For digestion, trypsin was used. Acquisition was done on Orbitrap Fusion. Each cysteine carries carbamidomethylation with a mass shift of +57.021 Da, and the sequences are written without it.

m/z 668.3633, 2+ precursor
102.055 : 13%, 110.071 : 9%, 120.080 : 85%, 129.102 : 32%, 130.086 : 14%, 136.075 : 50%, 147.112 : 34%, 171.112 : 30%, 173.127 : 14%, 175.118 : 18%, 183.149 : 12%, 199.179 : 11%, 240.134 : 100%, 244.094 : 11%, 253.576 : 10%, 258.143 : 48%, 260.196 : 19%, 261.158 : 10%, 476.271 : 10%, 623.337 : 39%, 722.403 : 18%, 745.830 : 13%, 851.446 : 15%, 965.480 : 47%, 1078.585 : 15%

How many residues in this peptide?
The peptide has 12 residues.

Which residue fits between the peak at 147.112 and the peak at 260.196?
A difference of 113.084 is observed; it matches leucine or isoleucine (L/I), residue mass 113.084.

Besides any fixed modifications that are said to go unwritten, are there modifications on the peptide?
No, nothing to report.

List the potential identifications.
{"GSLINEVFSELK": 0.99}

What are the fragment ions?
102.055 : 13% [E immonium], 110.071 : 9% [?], 120.080 : 85% [F immonium], 129.102 : 32% [y1-H2O], 130.086 : 14% [y1-NH3], 136.075 : 50% [?], 147.112 : 34% [y1], 171.112 : 30% [?], 173.127 : 14% [?], 175.118 : 18% [?], 183.149 : 12% [?], 199.179 : 11% [?], 240.134 : 100% [b3-H2O], 244.094 : 11% [int. NE], 253.576 : 10% [?], 258.143 : 48% [b3], 260.196 : 19% [y2], 261.158 : 10% [?], 476.271 : 10% [y4], 623.337 : 39% [y5], 722.403 : 18% [y6], 745.830 : 13% [?], 851.446 : 15% [y7], 965.480 : 47% [y8], 1078.585 : 15% [y9]

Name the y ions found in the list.
y1, y2, y4, y5, y6, y7, y8 and y9.

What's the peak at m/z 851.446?
At m/z 851.446 the ion is y7, which denotes the last 7 residues (EVFSELK), charge 1+.

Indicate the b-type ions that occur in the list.
b3.

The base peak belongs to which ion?
At m/z 240.134 the ion is b3-H2O, which denotes the first 3 residues (GSL), charge 1+ after loss of water.